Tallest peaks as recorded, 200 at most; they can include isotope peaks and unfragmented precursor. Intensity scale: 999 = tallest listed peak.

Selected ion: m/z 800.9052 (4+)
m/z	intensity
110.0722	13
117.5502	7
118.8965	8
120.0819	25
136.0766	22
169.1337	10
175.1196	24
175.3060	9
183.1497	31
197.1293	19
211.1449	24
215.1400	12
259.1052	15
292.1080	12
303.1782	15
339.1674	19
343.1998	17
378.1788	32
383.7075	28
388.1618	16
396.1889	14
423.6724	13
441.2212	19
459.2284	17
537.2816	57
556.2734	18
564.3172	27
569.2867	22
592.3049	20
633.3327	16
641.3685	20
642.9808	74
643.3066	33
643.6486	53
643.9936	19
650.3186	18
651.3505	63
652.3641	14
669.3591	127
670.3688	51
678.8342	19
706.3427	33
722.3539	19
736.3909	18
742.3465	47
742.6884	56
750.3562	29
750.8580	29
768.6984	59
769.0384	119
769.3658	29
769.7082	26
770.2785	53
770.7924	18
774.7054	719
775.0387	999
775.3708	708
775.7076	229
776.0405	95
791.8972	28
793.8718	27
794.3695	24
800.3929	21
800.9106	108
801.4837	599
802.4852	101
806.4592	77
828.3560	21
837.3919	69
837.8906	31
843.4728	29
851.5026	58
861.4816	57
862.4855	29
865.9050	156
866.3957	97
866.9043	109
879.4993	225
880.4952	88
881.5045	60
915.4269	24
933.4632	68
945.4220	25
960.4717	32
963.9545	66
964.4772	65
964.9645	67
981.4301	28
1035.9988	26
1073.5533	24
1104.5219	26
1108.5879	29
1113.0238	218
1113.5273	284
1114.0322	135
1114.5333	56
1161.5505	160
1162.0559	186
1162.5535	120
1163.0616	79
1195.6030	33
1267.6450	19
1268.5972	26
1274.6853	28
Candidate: LGGGSSPLPLPPGSGPVGSSGSSSTFGGLHQHER
Conf.: near certain
PTMs: none
Formula: C137H214N42O47
Calculated monoisotopic mass: 3199.5647 Da
Mass error: +8.4 ppm
Matched intensity: 70%
Backbone bonds with an ion: 18 of 33
Protein: Transcription factor E2-alpha (TCF3, P15923)
Position in protein: 240-273
Organism: Homo sapiens
Observed mass: 3199.592 Da
Order not fixed by the main ion series: L1-S6, P9-L10, P12-G13, S14-G15, G21-S23, S24-F26, G27-L29, H32-E33
Ions assigned: y1 175.12 | y3 441.22 | y4 569.29 | y5 706.34 | y8 933.46 | y11 1268.60 | y14(2+) 750.36 | y15(2+) 793.87 | y16(2+) 837.39 | y17(2+) 865.91 | y18(2+) 915.43 | y19(2+) 963.95 | y19(3+) 642.98 | y21(2+) 1036.00 | y23(2+) 1113.02 | y23(3+) 742.35 | y24(2+) 1161.55 | y24(3+) 774.71 | b6 459.23 | b7 556.27 | b8 669.36 | b10 879.50 | b15 1274.69 | y23-NH3(2+) 1104.52 | b8-H2O 651.35 | b10-H2O 861.48 | a8 641.37 | a10 851.50 | internal-PV-CO 169.13 | internal-PL-CO 183.15 | internal-PV 197.13 | internal-PL 211.14 | internal-GGGS 259.11 | internal-PPGS 339.17 | internal-PPGSG 396.19 | imm(H) 110.07 | imm(F) 120.08 | b8+i 670.37 | y14(2+)+i 750.86 | y24(3+)+i 775.04 | y24(3+)+2i 775.37 | y24(3+)+3i 775.71 | y15(2+)+i 794.37 | y16(2+)+i 837.89 | b10-H2O+i 862.49 | b10+i 880.50 | b10+2i 881.50 | y23(2+)+i 1113.53 | y23(2+)+2i 1114.03 | y23(2+)+3i 1114.53 | y24(2+)+i 1162.06 | y24(2+)+2i 1162.55 | y24(2+)+3i 1163.06

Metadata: The analysed material came from Homo sapiens. Which fragmentation method? HCD.